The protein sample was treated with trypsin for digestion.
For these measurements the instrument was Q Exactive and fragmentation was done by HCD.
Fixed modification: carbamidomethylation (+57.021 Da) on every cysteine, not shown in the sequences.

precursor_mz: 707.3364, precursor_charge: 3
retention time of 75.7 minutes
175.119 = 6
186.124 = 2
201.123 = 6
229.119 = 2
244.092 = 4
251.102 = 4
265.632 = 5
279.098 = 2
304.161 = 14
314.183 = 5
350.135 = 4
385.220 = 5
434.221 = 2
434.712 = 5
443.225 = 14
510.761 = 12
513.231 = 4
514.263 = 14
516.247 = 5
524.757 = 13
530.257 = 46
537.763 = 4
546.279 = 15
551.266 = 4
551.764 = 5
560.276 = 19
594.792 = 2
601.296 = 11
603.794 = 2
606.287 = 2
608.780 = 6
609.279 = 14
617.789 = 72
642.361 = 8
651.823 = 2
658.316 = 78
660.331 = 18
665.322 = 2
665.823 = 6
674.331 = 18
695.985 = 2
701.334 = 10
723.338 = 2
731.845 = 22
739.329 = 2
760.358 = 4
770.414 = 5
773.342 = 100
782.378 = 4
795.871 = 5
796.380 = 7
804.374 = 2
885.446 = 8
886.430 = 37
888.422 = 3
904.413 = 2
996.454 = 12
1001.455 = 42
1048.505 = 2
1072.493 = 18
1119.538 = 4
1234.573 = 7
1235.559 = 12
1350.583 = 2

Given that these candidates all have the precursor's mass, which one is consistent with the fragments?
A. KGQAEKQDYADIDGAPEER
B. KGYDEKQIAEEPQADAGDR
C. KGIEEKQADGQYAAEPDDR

A: KGQAEKQDYADIDGAPEER.

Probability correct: 99%
Fragment annotation:
773.342 y7+
658.316 y6+
617.789 b11++
530.257 y4+
1001.455 y9+
886.430 y8+
731.845 b13++
560.276 b10++
1072.493 y10+
674.331 b12++
304.161 y2+
443.225 b8++
514.263 b5+
609.279 b11-NH3++
524.757 b9++
996.454 y18++
1235.559 y11+
601.296 y5+
701.334 prec-H2O+++
885.446 b8+
642.361 b6+
796.380 b15++ iso1
1234.573 b11+
175.119 y1+
201.123 int(DI-CO)
608.780 b11-H2O++
665.823 b12-NH3++
795.871 b15++
516.247 b9-NH3++
314.183 b3+
434.712 b8-NH3++
385.220 b4+
770.414 b7+
551.764 b10-NH3++
265.632 y4++
551.266 b10-H2O++
1119.538 b10+
251.102 int(DY-CO)
350.135 int(DYA)
760.358 b14++
513.231 y4-NH3+
244.092 int(QD)
723.338 b13-NH3++
1350.583 y12+
279.098 int(DY)
665.322 b12-H2O++
434.221 b8-H2O++
186.124 b2+
1048.505 b9+
229.119 int(DI)